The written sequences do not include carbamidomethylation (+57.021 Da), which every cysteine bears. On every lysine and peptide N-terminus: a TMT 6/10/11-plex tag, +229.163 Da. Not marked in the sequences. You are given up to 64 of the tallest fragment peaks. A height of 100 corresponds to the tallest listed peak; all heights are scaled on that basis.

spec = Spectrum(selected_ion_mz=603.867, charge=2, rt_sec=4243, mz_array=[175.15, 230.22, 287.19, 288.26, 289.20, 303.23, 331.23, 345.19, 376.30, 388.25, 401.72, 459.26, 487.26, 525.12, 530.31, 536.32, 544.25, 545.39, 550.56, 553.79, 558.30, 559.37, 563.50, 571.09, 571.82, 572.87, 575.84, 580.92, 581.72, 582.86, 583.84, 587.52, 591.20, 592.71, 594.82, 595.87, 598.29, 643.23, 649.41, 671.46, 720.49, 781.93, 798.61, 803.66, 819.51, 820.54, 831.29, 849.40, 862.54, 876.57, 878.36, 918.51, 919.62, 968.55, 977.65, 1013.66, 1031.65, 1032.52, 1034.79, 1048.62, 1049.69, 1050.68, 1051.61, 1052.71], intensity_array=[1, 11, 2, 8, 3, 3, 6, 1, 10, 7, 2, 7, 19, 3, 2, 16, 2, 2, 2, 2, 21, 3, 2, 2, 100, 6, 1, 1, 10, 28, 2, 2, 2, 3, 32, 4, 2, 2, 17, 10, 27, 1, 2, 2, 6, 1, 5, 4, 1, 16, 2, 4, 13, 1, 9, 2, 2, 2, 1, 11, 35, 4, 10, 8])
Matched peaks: {"a(1)": 303.23, "b(1)": 331.23, "y(1)": 376.30, "b(2)": 388.25, "a(3)": 459.26, "b(3)": 487.26, "y(2)": 536.32, "b(4)": 558.30, "b(4) isotope": 559.37, "parent-H2O²⁺": 594.82, "y(3)": 649.41, "b(5)": 671.46, "y(4)": 720.49, "y(5)": 819.51, "y(5) isotope": 820.54, "y(6)": 876.57}
Candidates: {"TGVALCK": "99%"}
Bonds covered: 6 of 6 | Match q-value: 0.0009 | Source protein: Calponin-homology (CH) domain-containing protein (PAPYR_3192, A0ABQ8UUY8) | Protein's organism: Paratrimastix pyriformis | Observed mass: 1205.719 Da | Order not fixed by the main ion series: none

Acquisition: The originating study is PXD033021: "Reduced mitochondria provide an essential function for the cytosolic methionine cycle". The sample analysed here came from Paratrimastix pyriformis. Protein digestion was performed with trypsin. Instrument: Orbitrap Fusion (fragmentation by CID). The fragment scans are low resolution (about ±0.5 m/z).